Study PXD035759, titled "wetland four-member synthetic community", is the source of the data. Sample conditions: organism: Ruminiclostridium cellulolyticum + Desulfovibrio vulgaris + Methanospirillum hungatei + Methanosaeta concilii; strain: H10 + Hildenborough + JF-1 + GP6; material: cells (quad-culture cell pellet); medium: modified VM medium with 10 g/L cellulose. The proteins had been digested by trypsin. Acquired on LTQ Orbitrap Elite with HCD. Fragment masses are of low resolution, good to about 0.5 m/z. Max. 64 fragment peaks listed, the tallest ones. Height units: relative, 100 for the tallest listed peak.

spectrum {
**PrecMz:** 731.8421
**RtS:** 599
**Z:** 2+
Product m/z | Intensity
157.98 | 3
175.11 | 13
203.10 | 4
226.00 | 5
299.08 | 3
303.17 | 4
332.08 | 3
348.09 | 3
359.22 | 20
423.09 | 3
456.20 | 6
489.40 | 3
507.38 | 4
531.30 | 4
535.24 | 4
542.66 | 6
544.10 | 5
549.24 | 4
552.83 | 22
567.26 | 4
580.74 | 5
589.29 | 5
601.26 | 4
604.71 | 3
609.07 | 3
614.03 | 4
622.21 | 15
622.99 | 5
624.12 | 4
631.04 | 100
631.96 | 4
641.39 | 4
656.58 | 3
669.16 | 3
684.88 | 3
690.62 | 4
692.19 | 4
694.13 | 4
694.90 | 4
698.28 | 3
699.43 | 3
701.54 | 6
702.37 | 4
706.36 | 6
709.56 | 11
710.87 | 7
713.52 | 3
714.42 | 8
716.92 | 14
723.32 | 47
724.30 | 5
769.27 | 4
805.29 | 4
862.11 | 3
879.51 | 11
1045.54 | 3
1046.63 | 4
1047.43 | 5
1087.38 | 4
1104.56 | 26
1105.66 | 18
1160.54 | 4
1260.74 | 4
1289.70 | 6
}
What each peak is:
y1 or a2	175.11
b2	203.10
y2	303.17
b3	359.22
b4	456.20
y4	531.30
y9(2+)	552.83
b5-NH3	567.26
y10(2+)	631.04
b6	641.39
precursor-H2O(2+)	723.32
b7	769.27
y7	879.51
b9	1046.63
y9	1104.56
y9 13C	1105.66
b10	1160.54
y10	1260.74
Proposed sequence: SDRPQGQYNNQR (99%)
Elemental formula: C58H91N23O22; Error: -0.9 ppm; Share of listed intensity explained: 58%; Bond coverage: 9 of 11; Source protein: Translation initiation factor IF-2 (infB, B8I6E7); Species: Ruminiclostridium cellulolyticum; Observed mass: 1461.670 Da; Residues whose order the peaks leave open: S1-D2, Q11-R12